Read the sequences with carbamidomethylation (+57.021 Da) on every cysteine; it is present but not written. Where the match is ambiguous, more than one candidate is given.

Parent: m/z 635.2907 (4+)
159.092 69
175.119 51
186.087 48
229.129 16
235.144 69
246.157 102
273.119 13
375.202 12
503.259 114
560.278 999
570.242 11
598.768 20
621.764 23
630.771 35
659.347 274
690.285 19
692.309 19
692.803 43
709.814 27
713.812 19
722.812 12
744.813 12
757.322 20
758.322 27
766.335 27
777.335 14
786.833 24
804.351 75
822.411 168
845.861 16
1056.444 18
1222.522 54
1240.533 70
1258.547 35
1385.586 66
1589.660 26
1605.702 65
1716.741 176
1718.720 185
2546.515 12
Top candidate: [+27.9949]-NNYRNAHSATTWSGQYVGGAEAR
Estimated probability: 0.80
Fragment ions:
mz,ion
159.092,W immonium
175.119,y1
186.087,int(NA)
229.129,y2-NH3
246.157,y2
273.119,int(SGQ)
375.202,y3
503.259,y5
560.278,y6
570.242,b10-H2O++
659.347,y7
690.285,b5
713.812,b12-H2O++
722.812,b12++
757.322,b13-H2O++
766.335,b13++
822.411,y8
1056.444,b9
1240.533,b11-H2O
1258.547,b11
1716.741,b15

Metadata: Sampled organism(s): Caenorhabditis elegans. Conditions of this sample: material: whole worm lysate, RNA bait pulldown; time: gravid adult; medium: NGM plates with E. coli HB101. Enzymatic digestion was performed using trypsin. The data come from Q Exactive. Fragment peaks have been charge-reduced to 1+ wherever their charge could be determined.